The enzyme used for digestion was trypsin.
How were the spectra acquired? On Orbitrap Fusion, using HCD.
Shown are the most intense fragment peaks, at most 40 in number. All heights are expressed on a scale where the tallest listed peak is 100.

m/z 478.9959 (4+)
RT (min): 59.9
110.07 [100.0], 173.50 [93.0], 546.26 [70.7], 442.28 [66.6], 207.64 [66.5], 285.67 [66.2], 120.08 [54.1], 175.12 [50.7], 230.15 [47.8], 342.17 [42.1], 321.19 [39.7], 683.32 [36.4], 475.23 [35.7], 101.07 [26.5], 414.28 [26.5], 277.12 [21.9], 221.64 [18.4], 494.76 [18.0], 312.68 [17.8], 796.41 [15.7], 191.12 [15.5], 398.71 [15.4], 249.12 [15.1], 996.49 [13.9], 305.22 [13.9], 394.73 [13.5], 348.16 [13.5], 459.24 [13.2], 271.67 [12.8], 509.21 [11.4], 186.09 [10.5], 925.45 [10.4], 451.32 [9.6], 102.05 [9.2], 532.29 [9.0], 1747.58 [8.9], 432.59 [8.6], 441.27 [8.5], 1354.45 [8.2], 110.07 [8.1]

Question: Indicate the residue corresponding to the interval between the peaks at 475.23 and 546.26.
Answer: That is a gap of 71.03, so it matches alanine (A) (residue mass 71.04).

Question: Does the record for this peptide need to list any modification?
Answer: Yes, list a TMTpro tag on the N-terminus.

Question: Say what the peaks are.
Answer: y1+ = 175.12 | y4+ = 475.23 | y5+ = 546.26 | y6+ = 683.32 | y6++ = 342.17 | y7+ = 796.41 | y7++ = 398.71 | y8+ = 925.45 | y9+ = 996.49 | b1+ = 442.28 | b1++ = 221.64 | b2++ = 285.67 | b3++ = 321.19 | b4++ = 394.73 | b5++ = 459.24 | b6++ = 494.76 | b3-NH3++ = 312.68 | a1+ = 414.28 | internal-AN = 186.09 | internal-FE-CO = 249.12 | internal-FE = 277.12 | internal-AFE = 348.16 | imm Q = 101.07 | imm E = 102.05 | imm H = 110.07 | imm F = 120.08 | tag ion = 305.22

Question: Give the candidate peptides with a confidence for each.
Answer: (tmtpro)-HQAFEAELHANADR
Probability correct: 99%

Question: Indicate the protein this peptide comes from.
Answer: Spectrin alpha chain, non-erythrocytic 1 (Sptan1, P16546), residues 1592 to 1605.

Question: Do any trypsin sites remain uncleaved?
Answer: It has none.